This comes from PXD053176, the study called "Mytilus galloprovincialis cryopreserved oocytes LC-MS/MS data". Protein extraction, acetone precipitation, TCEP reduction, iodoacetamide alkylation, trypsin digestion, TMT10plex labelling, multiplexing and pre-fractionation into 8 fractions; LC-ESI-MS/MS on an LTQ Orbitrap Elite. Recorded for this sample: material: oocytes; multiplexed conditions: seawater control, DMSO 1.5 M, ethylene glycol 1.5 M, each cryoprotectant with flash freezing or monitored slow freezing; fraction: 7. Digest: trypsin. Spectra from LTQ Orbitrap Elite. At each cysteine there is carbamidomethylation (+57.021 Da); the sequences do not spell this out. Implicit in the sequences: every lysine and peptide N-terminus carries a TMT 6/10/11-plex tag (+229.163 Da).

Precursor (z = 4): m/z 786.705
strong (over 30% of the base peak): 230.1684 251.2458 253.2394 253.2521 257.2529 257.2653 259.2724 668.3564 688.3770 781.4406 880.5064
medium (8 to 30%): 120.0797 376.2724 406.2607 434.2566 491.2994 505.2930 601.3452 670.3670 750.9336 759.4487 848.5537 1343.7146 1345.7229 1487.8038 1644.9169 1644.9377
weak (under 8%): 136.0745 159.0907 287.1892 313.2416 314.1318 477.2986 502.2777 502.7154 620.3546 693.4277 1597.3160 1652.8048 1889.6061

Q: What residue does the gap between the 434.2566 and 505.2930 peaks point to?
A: A residue mass of 71.0371, that of alanine (A), matches the observed gap of 71.0364.

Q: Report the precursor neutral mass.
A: With 1.00728 as the proton mass, (m/z − 1.00728) × 4 = 3142.791 Da.

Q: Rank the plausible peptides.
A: GFAYIVFKDPSEVEAALKDK
Posterior probability: 99%

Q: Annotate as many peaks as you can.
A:
y(1): 376.2724
y(2): 491.2994
y(3): 848.5537
y(11): 1644.9377
b(1): 287.1892
b(2): 434.2566
b(3): 505.2930
b(4): 668.3564
b(5): 781.4406
b(6): 880.5064
a(2): 406.2607
a(3): 477.2986
int. PSE: 314.1318
int. FKD: 620.3546
immonium F: 120.0797
immonium Y: 136.0745
cleaved tag: 230.1684